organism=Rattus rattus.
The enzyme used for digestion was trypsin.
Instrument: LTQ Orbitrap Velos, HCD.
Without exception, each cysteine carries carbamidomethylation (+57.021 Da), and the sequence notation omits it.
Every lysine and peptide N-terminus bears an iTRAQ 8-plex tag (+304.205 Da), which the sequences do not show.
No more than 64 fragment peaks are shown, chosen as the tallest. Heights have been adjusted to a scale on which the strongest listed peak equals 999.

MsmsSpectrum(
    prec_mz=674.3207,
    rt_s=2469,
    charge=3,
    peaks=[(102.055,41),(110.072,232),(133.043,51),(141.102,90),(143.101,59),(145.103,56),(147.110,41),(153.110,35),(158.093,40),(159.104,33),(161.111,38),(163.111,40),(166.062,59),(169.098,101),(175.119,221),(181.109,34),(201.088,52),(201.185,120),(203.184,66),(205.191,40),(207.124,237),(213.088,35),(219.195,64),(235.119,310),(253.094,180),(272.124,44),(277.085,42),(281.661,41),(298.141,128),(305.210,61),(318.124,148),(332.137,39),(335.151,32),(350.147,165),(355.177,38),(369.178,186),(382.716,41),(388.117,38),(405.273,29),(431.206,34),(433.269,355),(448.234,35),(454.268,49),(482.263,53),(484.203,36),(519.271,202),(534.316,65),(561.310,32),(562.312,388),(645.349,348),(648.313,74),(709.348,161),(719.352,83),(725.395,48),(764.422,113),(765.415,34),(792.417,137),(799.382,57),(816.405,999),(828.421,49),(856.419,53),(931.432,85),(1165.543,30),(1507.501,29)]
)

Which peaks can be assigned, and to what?
E immonium = 102.055, H immonium = 110.072, C(cam) immonium = 133.043, PA-CO internal = 141.102, y1-NH3 = 158.093, PA internal = 169.098, y1 = 175.119, AE internal = 201.088, PH-CO internal = 207.124, DP internal = 213.088, PH internal = 235.119, HD internal = 253.094, AEA internal = 272.124, EM(ox) internal = 277.085, PAE internal = 298.141, whole tag = 305.210, y2-NH3 = 318.124, y2 = 335.151, PHD internal = 350.147, PAEA internal = 369.178, a1 = 405.273, y3-NH3 = 431.206, b1 = 433.269, y3 = 448.234, PAEAL internal = 482.263, y4 = 519.271, a2 = 534.316, b2 = 562.312, b3-CH4SO = 645.349, y5 = 648.313, b3 = 709.348, y6 = 719.352, b4-CH4SO = 792.417, y7-NH3 = 799.382, y7 = 816.405, a4 = 828.421, b4 = 856.419, y8 = 931.432, y10 = 1165.543

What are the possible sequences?
QEM(ox)FPHDPAEALCR 0.99

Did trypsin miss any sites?
Zero.